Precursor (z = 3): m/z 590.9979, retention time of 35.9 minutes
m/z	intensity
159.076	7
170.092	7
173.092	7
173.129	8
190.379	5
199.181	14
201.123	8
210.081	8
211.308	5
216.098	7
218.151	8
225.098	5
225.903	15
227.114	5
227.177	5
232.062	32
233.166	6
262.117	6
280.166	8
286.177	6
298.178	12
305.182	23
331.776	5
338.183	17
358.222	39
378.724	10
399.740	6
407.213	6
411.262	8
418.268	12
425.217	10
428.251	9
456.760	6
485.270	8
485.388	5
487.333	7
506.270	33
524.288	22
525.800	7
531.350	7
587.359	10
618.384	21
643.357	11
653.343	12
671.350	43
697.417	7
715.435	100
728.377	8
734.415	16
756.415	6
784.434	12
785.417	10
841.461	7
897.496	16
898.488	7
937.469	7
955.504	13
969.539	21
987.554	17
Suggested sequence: SIHSVFIGGGTPSLISAK (secure)
Monoisotopic mass: 1769.9676 Da; Error: +2.4 ppm; Intensity explained: 72%; Cleavages seen: 15 of 17; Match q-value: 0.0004; Measured neutral mass: 1769.972 Da; Residues the ladder does not order: S1-I2, A17-K18
Fragment annotation: 159.076 GT internal, 173.129 a2+, 199.181 LI-CO internal, 201.123 b2+, 216.098 GGT internal, 218.151 y2+, 225.098 HS internal, 227.177 LI internal, 280.166 PSL-H2O internal, 298.178 PSL internal, 305.182 y3+, 338.183 b3+, 358.222 y7++, 399.740 y8-H2O++, 411.262 PSLI internal, 418.268 y4+, 425.217 b4+, 428.251 y9-H2O++, 456.760 y10-H2O++, 485.270 y11-H2O++, 506.270 b5-H2O+, 524.288 b5+, 531.350 y5+, 618.384 y6+, 643.357 a6+, 653.343 b6-H2O+, 671.350 b6+, 697.417 y7-H2O+, 715.435 y7+, 784.434 b7+, 841.461 b8+, 898.488 b9+, 955.504 b10+, 969.539 y11-H2O+, 987.554 y11+

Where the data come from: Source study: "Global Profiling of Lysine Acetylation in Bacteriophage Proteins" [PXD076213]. Cleaved with trypsin. Which instrument and fragmentation? Q Exactive HF and HCD.